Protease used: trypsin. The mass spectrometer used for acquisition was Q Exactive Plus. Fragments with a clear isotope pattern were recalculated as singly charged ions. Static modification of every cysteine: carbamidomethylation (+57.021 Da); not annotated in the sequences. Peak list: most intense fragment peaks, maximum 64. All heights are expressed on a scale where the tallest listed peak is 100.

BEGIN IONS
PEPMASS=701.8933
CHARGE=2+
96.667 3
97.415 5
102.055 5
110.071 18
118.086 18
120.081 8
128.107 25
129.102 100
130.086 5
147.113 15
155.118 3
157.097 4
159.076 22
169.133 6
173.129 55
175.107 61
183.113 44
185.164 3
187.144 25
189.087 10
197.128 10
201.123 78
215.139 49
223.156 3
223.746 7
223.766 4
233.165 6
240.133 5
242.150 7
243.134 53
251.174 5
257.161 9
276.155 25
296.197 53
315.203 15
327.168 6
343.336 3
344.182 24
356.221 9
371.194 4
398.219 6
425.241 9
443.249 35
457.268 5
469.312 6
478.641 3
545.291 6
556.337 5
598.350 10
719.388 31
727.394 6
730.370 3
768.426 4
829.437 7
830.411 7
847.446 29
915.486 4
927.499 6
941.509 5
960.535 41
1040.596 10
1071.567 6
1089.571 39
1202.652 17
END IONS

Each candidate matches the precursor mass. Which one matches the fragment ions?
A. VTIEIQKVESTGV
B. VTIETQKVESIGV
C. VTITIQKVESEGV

The peptide is VTIEIQKVESTGV (A).

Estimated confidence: high, 99%
Peak annotations: imm E (102.055); y1 (118.086); y2-H2O (157.097); internal-TG (159.076); a2 (173.129); y2 (175.107); b2-H2O (183.113); internal-TI-CO (187.144); internal-ST (189.087); internal-TI-H2O (197.128); b2 (201.123); internal-TI (215.139); internal-IQ (242.150); internal-IE (243.134); internal-QK (257.161); y3 (276.155); b3-H2O (296.197); internal-TIE (344.182); internal-EIQ (371.194); b4-H2O (425.241); b4 (443.249); internal-TIEI (457.268); internal-IQKV (469.312); y10++ (545.291); b5 (556.337); y7 (719.388); y8-H2O (829.437); y8-NH3 (830.411); y8 (847.446); y9 (960.535); b9 (1040.596); y10-H2O (1071.567); y10 (1089.571); y11 (1202.652)